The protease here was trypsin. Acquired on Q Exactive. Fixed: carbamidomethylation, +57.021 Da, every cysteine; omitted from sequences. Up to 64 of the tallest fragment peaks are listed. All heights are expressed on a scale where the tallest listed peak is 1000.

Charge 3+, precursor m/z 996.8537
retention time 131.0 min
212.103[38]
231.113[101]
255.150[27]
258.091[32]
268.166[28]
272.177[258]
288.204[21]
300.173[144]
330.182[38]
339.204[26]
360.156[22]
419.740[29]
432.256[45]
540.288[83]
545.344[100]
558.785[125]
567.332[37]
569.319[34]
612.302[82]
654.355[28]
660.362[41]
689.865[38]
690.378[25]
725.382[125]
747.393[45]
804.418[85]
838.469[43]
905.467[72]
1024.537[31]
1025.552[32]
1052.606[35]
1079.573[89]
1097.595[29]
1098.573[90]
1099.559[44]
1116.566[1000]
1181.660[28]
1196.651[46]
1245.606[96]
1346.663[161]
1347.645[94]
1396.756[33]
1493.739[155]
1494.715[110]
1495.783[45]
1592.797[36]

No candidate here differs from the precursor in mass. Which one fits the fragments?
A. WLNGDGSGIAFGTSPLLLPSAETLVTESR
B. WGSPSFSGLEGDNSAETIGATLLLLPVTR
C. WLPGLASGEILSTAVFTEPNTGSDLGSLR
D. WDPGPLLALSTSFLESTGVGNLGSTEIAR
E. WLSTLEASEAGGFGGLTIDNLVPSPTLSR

C
Matching b and y ions: 1 for A, 0 for B, 17 for C, 0 for D and 2 for E.

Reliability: 99%
What each peak is: 212.103 -> internal PN, 268.166 -> internal LPG, 272.177 -> a2, 288.204 -> y2, 300.173 -> b2, 339.204 -> internal PGLA, 432.256 -> y4, 545.344 -> y5, 558.785 -> y11++, 567.332 -> b5, 660.362 -> y6, 747.393 -> y7, 804.418 -> y8, 905.467 -> y9, 1024.537 -> b10, 1098.573 -> y11-H2O, 1099.559 -> y11-NH3, 1116.566 -> y11, 1245.606 -> y12, 1346.663 -> y13, 1396.756 -> b14, 1493.739 -> y14, 1592.797 -> y15